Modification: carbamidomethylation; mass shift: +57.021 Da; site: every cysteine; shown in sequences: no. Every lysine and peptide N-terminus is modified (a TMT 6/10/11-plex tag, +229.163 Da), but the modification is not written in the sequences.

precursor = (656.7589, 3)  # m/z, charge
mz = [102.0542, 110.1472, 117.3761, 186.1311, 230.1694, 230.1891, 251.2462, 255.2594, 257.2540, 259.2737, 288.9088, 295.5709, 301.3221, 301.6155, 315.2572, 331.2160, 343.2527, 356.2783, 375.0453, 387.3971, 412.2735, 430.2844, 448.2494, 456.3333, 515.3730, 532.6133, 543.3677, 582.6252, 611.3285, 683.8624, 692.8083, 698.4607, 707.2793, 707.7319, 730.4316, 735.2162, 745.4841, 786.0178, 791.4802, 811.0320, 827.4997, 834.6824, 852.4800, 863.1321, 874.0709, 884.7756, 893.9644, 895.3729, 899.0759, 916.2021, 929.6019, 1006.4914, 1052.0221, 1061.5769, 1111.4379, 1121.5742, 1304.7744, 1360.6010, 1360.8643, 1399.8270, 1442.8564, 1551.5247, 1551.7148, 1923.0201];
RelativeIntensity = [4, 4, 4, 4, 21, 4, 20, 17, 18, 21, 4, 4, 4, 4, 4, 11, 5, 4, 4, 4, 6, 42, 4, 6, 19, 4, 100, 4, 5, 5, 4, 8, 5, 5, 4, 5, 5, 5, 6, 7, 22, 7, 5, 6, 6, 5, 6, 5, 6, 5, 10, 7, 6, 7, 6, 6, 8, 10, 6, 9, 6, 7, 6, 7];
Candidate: LLLEELVAIVNKR (probable)
PTMs: only the fixed ones | Molecular formula: C85[13C]8H164N20[15N]2O23 | Precursor error: -0.0 ppm | Bonds covered: 7 of 12 | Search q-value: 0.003 | Protein: BMERB domain-containing protein (MGAL_10B042183, A0A8B6FM16) | Protein's organism: Mytilus galloprovincialis | Observed mass: 1967.255 Da | Stretches of unproven order: L6-V7, A8-I9, V10-R13
Marked peaks:
745.4841: y4+
929.6019: y6+
1399.8270: y10+
343.2527: b1+
456.3333: b2+
698.4607: b4+
827.4997: b5+
315.2572: a1+
102.0542: Imm-E
230.1694: intact tag

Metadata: The sample under study is from Mytilus galloprovincialis. Conditions of this sample: run type: fraction series; material: gills; mixed conditions: control, solvent control (acetone) and TDCPP 10 µg/L at 7 and 28 days; extract: high pH reversed-phase peptide fraction; fraction: fraction 8. Proteins were proteolysed with trypsin. What were the spectra measured on? LTQ Orbitrap Elite.